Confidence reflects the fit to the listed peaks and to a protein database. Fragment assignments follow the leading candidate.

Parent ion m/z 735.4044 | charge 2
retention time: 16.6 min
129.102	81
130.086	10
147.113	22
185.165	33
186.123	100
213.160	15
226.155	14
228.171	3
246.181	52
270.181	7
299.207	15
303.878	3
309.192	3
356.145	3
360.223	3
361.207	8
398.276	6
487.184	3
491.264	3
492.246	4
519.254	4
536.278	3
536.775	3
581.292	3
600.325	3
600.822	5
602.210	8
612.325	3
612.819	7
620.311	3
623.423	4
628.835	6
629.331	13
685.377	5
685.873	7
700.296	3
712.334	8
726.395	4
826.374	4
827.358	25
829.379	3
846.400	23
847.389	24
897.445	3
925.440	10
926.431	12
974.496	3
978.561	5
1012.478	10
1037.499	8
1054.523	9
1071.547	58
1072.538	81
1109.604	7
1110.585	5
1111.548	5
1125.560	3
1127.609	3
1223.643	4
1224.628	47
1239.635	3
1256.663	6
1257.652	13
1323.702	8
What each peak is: 129.10 -> y1-H2O | 130.09 -> y1-NH3 | 147.11 -> y1 | 185.17 -> a2 | 186.12 -> int. GK | 213.16 -> b2 | 226.16 -> int. KP | 228.17 -> y2-H2O | 246.18 -> y2 | 270.18 -> b3 | 299.21 -> int. LGK | 356.15 -> int. PEE | 361.21 -> y3 | 398.28 -> b4 | 487.18 -> int. PEEM | 492.25 -> y4 | 536.78 -> y9(2+) | 581.29 -> int. PKPEE | 600.82 -> y10(2+) | 602.21 -> int. PEEMN[Deamidated] | 612.82 -> b11(2+) | 623.42 -> b6 | 629.33 -> y11(2+) | 685.87 -> y12(2+) | 712.33 -> int. PKPEEM | 726.40 -> precursor-H2O(2+) | 829.38 -> y7-H2O | 847.39 -> y7 | 978.56 -> b9 | 1054.52 -> y9-H2O | 1072.54 -> y9 | 1109.60 -> b10 | 1224.63 -> b11 | 1239.64 -> y11-H2O | 1257.65 -> y11 | 1323.70 -> b12
Putative peptide: VLGKPKPEEMN[Deamidated]VK (confidence 99%)
PTMs: deamidation on N11
Error: -1.2 ppm
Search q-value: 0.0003
Residues whose order the peaks leave open: P5-K6, P7-E9

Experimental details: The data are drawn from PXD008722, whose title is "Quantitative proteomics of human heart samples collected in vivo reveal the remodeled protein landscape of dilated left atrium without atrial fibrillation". The origin of the sample is Homo sapiens. Experimental condition: material: right atrium biopsy; clinical group: mitral valve regurgitation; fraction: 12. Protein digestion was performed with trypsin. These are HCD spectra acquired on Q Exactive.